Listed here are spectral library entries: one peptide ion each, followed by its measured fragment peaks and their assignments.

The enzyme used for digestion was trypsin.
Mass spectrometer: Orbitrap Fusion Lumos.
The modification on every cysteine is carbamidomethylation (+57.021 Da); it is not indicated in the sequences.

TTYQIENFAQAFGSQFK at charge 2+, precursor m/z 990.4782
mz[1486.730]=29 <y13>,
mz[1373.644]=54 <y12>,
mz[1356.622]=17 <y12-NH3>,
mz[1244.600]=33 <y11>,
mz[1130.562]=28 <y10>,
mz[983.492]=62 <y9>,
mz[966.466]=6 <y9-NH3>,
mz[912.455]=25 <y8>,
mz[895.427]=28 <y8-NH3>,
mz[894.450]=7 <y8-H2O>,
mz[784.397]=71 <y7>,
mz[766.378]=5,
mz[713.360]=76 <y6>,
mz[696.339]=6 <y6-NH3>,
mz[661.293]=8,
mz[644.277]=7,
mz[643.283]=6,
mz[615.274]=13,
mz[607.307]=9 <b5>,
mz[566.293]=67 <y5>,
mz[548.278]=8 <y5-H2O>,
mz[509.271]=26 <y4>,
mz[494.223]=32 <b4>,
mz[491.228]=5,
mz[476.204]=15,
mz[473.212]=6,
mz[432.183]=7,
mz[422.241]=14 <y3>,
mz[420.185]=8 <int FGSQ>,
mz[405.213]=24 <y3-NH3>,
mz[404.233]=8,
mz[393.178]=12 <int TYQ>,
mz[383.193]=22,
mz[377.146]=6,
mz[371.193]=6 <int QIE>,
mz[366.164]=7 <b3>,
mz[360.189]=7,
mz[348.154]=44 <b3-H2O>,
mz[347.171]=7 <int FAQ>,
mz[333.155]=6 <int NFA>,
mz[304.129]=5,
mz[294.181]=31 <y2>,
mz[292.129]=98 <int YQ>,
mz[276.134]=7 <int QF>,
mz[275.101]=9,
mz[273.118]=8 <int GSQ>,
mz[265.117]=7 <int TY>,
mz[244.092]=5 <int EN>,
mz[242.151]=7 <int QI>,
mz[237.123]=10 <int TY-CO>,
mz[216.098]=6 <int SQ>,
mz[214.154]=12 <int QI-CO>,
mz[203.102]=24 <b2>,
mz[197.128]=8,
mz[185.092]=18 <b2-H2O>,
mz[181.097]=26,
mz[175.107]=14 <a2>,
mz[157.096]=5,
mz[147.112]=8 <y1>,
mz[136.075]=100 <Y immonium>,
mz[130.086]=15 <y1-NH3>,
mz[129.102]=9 <y1-H2O>,
mz[120.081]=10 <F immonium>,
mz[101.071]=16 <Q immonium>
Confidence in the match: very strong, 99%

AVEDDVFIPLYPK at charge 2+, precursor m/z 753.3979
mz[1335.679]=10 <y11>,
mz[1206.635]=11 <y10>,
mz[1091.615]=8 <y9>,
mz[976.588]=10 <y8>,
mz[877.517]=31 <y7>,
mz[730.449]=17 <y6>,
mz[719.321]=4,
mz[677.274]=3,
mz[634.357]=6,
mz[629.274]=3 <b6>,
mz[617.364]=100 <y5>,
mz[606.364]=3,
mz[606.240]=6,
mz[601.278]=2 <a6>,
mz[590.279]=3,
mz[588.228]=5,
mz[530.208]=11 <b5>,
mz[521.275]=8,
mz[512.194]=4 <b5-H2O>,
mz[487.292]=3 <int IPLY>,
mz[484.202]=2,
mz[477.198]=8 <int DDVF>,
mz[471.306]=3,
mz[459.292]=3,
mz[459.172]=10 <int VEDD>,
mz[441.161]=11,
mz[431.179]=3,
mz[415.181]=3 <b4>,
mz[413.167]=11,
mz[407.228]=26 <y3>,
mz[401.165]=3,
mz[395.154]=4,
mz[374.207]=27 <int PLY>,
mz[362.171]=4 <int DVF>,
mz[360.103]=16 <int EDD>,
mz[358.211]=3 <int FIP>,
mz[346.211]=4,
mz[344.146]=2 <int VED>,
mz[342.092]=14 <int EDD-H2O>,
mz[330.129]=10 <int DDV>,
mz[324.229]=3 <int IPL>,
mz[300.156]=4 <b3>,
mz[286.140]=2,
mz[261.160]=3 <int FI>,
mz[247.144]=3 <int VF>,
mz[245.075]=3 <int ED>,
mz[244.165]=52 <y2>,
mz[233.164]=3 <int FI-CO>,
mz[229.118]=3 <int VE>,
mz[227.066]=5 <int ED-H2O>,
mz[226.155]=7 <y2-H2O>,
mz[211.144]=20 <int IP>,
mz[201.124]=3 <int VE-CO>,
mz[187.144]=5,
mz[187.108]=2,
mz[183.149]=6 <int IP-CO>,
mz[171.113]=33 <b2>,
mz[147.113]=7 <y1>,
mz[143.118]=62 <a2>,
mz[136.076]=3 <Y immonium>,
mz[130.086]=2 <y1-NH3>,
mz[129.102]=4 <y1-H2O>,
mz[120.080]=4 <F immonium>,
mz[102.055]=4 <E immonium>
Confidence in the match: very strong, 99%

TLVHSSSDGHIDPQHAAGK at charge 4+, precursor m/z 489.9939
mz[1643.752]=34 <y16>,
mz[1506.693]=18 <y15>,
mz[1249.576]=35 <b12>,
mz[993.477]=11,
mz[936.369]=36,
mz[865.458]=25,
mz[852.406]=8,
mz[851.391]=18,
mz[823.409]=22 <y8>,
mz[799.314]=20,
mz[738.316]=39,
mz[737.844]=8 <b14(2+)>,
mz[728.411]=16,
mz[727.395]=9,
mz[720.410]=9,
mz[712.291]=10,
mz[708.378]=100 <y7>,
mz[673.339]=15,
mz[611.322]=7 <y6>,
mz[581.256]=10,
mz[571.209]=18,
mz[549.248]=6,
mz[537.275]=6 <y10(2+)>,
mz[528.283]=22,
mz[527.291]=15,
mz[514.190]=8,
mz[511.237]=9 <b10(2+)>,
mz[483.267]=28 <y5>,
mz[481.742]=12,
mz[481.252]=10,
mz[480.768]=12,
mz[472.278]=7,
mz[459.690]=7,
mz[432.731]=7,
mz[424.227]=8,
mz[423.199]=6 <int DGHI>,
mz[411.690]=7 <y16(4+)>,
mz[377.526]=8 <y11(3+)>,
mz[363.179]=6 <int PQH>,
mz[354.639]=12,
mz[346.211]=22 <y4>,
mz[340.641]=7,
mz[288.201]=7,
mz[275.171]=18 <y3>,
mz[251.149]=23 <int HI>,
mz[248.160]=37,
mz[242.136]=9 <y5(2+)>,
mz[237.134]=25 <int VH>,
mz[226.119]=10 <int PQ>,
mz[225.098]=13 <int HS>,
mz[223.155]=7 <int HI-CO>,
mz[220.108]=9,
mz[215.139]=39 <b2>,
mz[209.139]=8 <int VH-CO>,
mz[204.134]=28 <y2>,
mz[195.088]=8 <int GH>,
mz[187.144]=90 <a2>,
mz[186.124]=6 <y2-H2O>,
mz[166.061]=22,
mz[147.113]=20 <y1>,
mz[130.086]=12 <y1-NH3>,
mz[129.102]=51 <y1-H2O>,
mz[110.071]=95 <H immonium>,
mz[101.071]=7 <Q immonium>
Confidence in the match: very strong, 99%

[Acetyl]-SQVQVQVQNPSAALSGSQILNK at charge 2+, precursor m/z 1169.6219
mz[1528.796]=3,
mz[1510.781]=10 <y15-NH3>,
mz[1400.739]=8,
mz[1399.750]=6 <y14>,
mz[1285.704]=58 <y13>,
mz[1268.685]=5 <y13-NH3>,
mz[1189.652]=3,
mz[1139.577]=3,
mz[1101.627]=5 <y11>,
mz[1030.591]=15 <y10>,
mz[1025.561]=4,
mz[960.548]=5,
mz[913.468]=5,
mz[912.478]=7,
mz[846.467]=28 <y8>,
mz[811.428]=14 <b7>,
mz[799.394]=8,
mz[794.402]=3 <b7-NH3>,
mz[793.421]=3 <b7-H2O>,
mz[781.387]=6,
mz[759.436]=17 <y7>,
mz[702.418]=4 <y6>,
mz[615.394]=3,
mz[598.359]=3 <y5-NH3>,
mz[584.304]=54 <b5>,
mz[568.304]=3,
mz[567.283]=3 <b5-NH3>,
mz[566.298]=5 <b5-H2O>,
mz[552.245]=5,
mz[544.271]=3,
mz[487.322]=11 <y4>,
mz[485.234]=44 <b4>,
mz[473.236]=6,
mz[467.225]=6 <b4-H2O>,
mz[455.265]=8,
mz[453.209]=5,
mz[440.249]=4 <int PSAAL>,
mz[438.231]=8,
mz[374.244]=16 <y3>,
mz[374.200]=4,
mz[360.152]=3 <int SGSQ>,
mz[357.176]=100 <b3>,
mz[356.191]=19 <int QVQ>,
mz[342.180]=3 <int VQN>,
mz[339.164]=18 <b3-H2O>,
mz[338.180]=8,
mz[329.181]=17 <a3>,
mz[327.204]=3 <int VQV>,
mz[327.165]=6 <int PSAA>,
mz[261.156]=15 <y2>,
mz[258.108]=37 <b2>,
mz[244.129]=3 <y2-NH3>,
mz[240.097]=98 <b2-H2O>,
mz[228.134]=24 <int QV>,
mz[212.103]=5 <int NP>,
mz[211.107]=7,
mz[200.138]=4 <int QV-CO>,
mz[198.087]=3,
mz[183.113]=5,
mz[147.113]=3 <y1>,
mz[129.102]=6 <y1-H2O>,
mz[129.066]=18,
mz[112.039]=5,
mz[101.071]=7 <Q immonium>
Confidence in the match: very strong, 99%

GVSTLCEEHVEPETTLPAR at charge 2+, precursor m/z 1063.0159
mz[2125.014]=57 <precursor>,
mz[1668.767]=11 <y14 13C>,
mz[1667.763]=6 <y14>,
mz[1667.746]=6,
mz[1651.752]=2 <b15-H2O>,
mz[1507.739]=7 <y13>,
mz[1490.772]=2,
mz[1378.688]=13 <y12>,
mz[1249.647]=42 <y11>,
mz[1241.550]=19 <b11>,
mz[1206.526]=2,
mz[1112.587]=43 <y10>,
mz[1084.492]=9,
mz[1054.520]=4 <precursor-NH3(2+)>,
mz[1045.988]=2,
mz[1045.500]=4,
mz[1013.528]=60 <y9>,
mz[996.497]=4 <y9-NH3>,
mz[995.508]=4 <y9-H2O>,
mz[985.448]=18,
mz[984.965]=6 <y17(2+)>,
mz[956.419]=3,
mz[941.961]=5,
mz[891.435]=5,
mz[890.924]=2 <y15(2+)>,
mz[884.483]=100 <y8>,
mz[876.380]=3 <b8>,
mz[869.386]=2,
mz[858.351]=3 <b8-H2O>,
mz[835.379]=3 <b15(2+)>,
mz[784.291]=5,
mz[658.382]=13 <y6>,
mz[625.325]=3 <y11(2+)>,
mz[557.340]=5 <y5>,
mz[556.183]=3 <int CEEH>,
mz[490.257]=3,
mz[456.293]=6 <y4>,
mz[440.248]=3 <b5-H2O>,
mz[430.264]=2,
mz[429.204]=2,
mz[419.124]=4 <int CEE>,
mz[396.148]=2 <int EEH>,
mz[366.174]=3 <int EHV>,
mz[348.169]=3,
mz[345.176]=2 <b4>,
mz[343.208]=21 <y3>,
mz[341.181]=2,
mz[327.165]=15 <b4-H2O>,
mz[326.181]=12 <y3-NH3>,
mz[309.155]=7,
mz[290.080]=4 <int CE>,
mz[284.159]=3,
mz[283.178]=2,
mz[282.145]=2,
mz[267.108]=3 <int EH>,
mz[244.130]=4 <b3>,
mz[226.120]=3 <b3-H2O>,
mz[175.118]=8 <y1>,
mz[171.077]=4,
mz[169.098]=2 <int PA>,
mz[157.097]=5 <b2>,
mz[133.043]=2 <C(cam) immonium>,
mz[129.102]=7 <a2>,
mz[110.071]=5 <H immonium>
Confidence in the match: very strong, 99%